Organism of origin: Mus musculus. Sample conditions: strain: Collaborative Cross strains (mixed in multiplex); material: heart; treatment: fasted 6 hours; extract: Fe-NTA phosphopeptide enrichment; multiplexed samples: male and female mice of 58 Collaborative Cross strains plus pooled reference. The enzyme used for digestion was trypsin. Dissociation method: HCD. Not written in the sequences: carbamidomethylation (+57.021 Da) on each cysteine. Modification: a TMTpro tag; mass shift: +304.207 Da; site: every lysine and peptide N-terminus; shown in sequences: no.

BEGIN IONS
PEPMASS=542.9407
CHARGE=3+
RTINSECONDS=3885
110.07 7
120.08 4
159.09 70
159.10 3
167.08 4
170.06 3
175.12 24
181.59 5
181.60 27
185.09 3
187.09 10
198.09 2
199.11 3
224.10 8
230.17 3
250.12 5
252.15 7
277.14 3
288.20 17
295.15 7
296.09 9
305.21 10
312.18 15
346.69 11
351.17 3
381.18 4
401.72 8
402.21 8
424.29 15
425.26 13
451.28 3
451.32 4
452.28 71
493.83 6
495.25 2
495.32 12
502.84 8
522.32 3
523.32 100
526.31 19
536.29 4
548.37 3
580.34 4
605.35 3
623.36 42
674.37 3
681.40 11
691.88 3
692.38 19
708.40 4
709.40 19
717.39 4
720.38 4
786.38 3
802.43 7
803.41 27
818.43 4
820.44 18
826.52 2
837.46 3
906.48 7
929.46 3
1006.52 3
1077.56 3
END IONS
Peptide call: FAWQS(ph)PTIHR - very high
PTMs: phosphorylation on S5
Molecular formula: C66[13C]7H109N18[15N]2O20P
Calculated mass: 1625.8040 Da
Precursor error: -2.3 ppm
Share of listed intensity explained: 66%
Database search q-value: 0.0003
Stretches of unproven order: none
Ion assignments: imm H 110.07, imm F 120.08, imm W 159.09, y1 175.12, int PT 199.11, y2-NH3 295.15, cleaved tag 305.21, y2 312.18, y6-H3PO4++ 346.69, a1 424.29, y3 425.26, b1 452.28, a2 495.32, b2 523.32, y4 526.31, y5-H2O 605.35, y5 623.36, a3 681.40, y6-H3PO4 692.38, b3 709.40, b4 837.46, b5-H3PO4 906.48, y8-H3PO4 1006.52, y9-H3PO4 1077.56